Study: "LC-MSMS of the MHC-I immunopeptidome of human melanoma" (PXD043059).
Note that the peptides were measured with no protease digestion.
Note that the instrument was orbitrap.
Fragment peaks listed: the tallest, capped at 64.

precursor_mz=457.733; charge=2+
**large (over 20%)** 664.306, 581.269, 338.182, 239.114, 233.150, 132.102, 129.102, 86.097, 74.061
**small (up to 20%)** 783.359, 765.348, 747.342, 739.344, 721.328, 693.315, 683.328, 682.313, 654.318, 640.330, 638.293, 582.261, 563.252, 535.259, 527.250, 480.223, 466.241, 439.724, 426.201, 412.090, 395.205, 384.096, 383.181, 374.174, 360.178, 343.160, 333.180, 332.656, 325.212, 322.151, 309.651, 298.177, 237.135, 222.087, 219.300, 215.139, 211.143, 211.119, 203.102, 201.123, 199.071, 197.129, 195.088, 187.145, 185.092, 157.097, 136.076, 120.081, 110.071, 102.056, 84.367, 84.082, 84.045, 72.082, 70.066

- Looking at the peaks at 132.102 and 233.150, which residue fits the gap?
  The gap amounts to 101.048; the matching residue is threonine (T) at residue mass 101.048.

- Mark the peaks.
    132.10 y1
  233.15 y2
  239.11 b2
  338.18 b3
  395.21 b4
  466.24 b5
  581.27 b6
  682.31 b7
  783.36 b8
  215.14 y2-H2O
  563.25 b6-H2O
  664.31 b7-H2O
  332.66 b7-H2O²⁺
  765.35 b8-H2O
  383.18 b8-H2O²⁺
  74.06 a1
  211.12 a2
  654.32 a7
  129.10 int VG-CO
  157.10 int VG
  185.09 int TT-H2O
  203.10 int TT
  237.14 int HV
  343.16 int VGAD
  72.08 immonium V
  86.10 immonium L/I
  110.07 immonium H

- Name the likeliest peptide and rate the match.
  THVGADTTL (almost certain, 99%)

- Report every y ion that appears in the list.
  y1 and y2.

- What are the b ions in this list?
  b2, b3, b4, b5, b6, b7 and b8.